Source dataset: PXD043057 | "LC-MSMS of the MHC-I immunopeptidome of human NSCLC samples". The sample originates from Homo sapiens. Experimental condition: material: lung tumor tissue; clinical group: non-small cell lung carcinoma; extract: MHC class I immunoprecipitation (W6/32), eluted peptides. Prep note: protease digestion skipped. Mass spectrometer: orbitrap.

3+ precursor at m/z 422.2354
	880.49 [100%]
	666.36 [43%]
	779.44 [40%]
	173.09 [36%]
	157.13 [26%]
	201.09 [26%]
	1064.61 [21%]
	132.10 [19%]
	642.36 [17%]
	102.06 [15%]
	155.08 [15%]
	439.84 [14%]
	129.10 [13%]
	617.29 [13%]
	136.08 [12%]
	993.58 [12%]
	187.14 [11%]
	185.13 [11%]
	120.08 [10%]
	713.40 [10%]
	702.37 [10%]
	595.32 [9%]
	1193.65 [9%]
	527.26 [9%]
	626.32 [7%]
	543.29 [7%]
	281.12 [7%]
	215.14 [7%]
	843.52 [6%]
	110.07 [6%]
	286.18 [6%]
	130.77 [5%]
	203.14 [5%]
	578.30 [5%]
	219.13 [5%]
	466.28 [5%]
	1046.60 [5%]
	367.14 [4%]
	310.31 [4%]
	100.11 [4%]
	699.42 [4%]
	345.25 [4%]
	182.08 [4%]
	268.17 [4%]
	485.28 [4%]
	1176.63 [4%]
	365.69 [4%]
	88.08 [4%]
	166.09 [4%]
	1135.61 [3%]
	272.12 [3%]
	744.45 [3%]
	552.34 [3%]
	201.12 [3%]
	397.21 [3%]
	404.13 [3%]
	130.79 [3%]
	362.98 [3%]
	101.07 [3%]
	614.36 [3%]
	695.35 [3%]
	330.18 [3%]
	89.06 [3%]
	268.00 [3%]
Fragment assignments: y1 at 182.08, y3 at 466.28, y4 at 595.32, y5 at 666.36, y6 at 779.44, y7 at 880.49, y8 at 993.58, y9 at 1064.61, y10 at 1193.65, b2 at 201.09, b3 at 272.12, y9-H2O at 1046.60, y10-NH3 at 1176.63, a2 at 173.09, internal AI-CO at 157.13, internal AI at 185.13, internal IT-CO at 187.14, internal IT at 215.14, internal AIT-H2O at 268.17, internal AIT at 286.18, internal AERK at 485.28, imm E at 102.06, imm Y at 136.08
Candidates, best first: {"AEAITLAERKY": "99%"}
Mods: none; Calculated monoisotopic mass: 1263.6823 Da; Matched intensity: 62%; Bonds covered: 9 of 10; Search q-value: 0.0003; Source protein: Golgin subfamily A member 5 (GOLGA5, Q8TBA6); Location: 390-400; Species: Homo sapiens; Observed mass: 1263.684 Da; Residues whose order the peaks leave open: R9-K10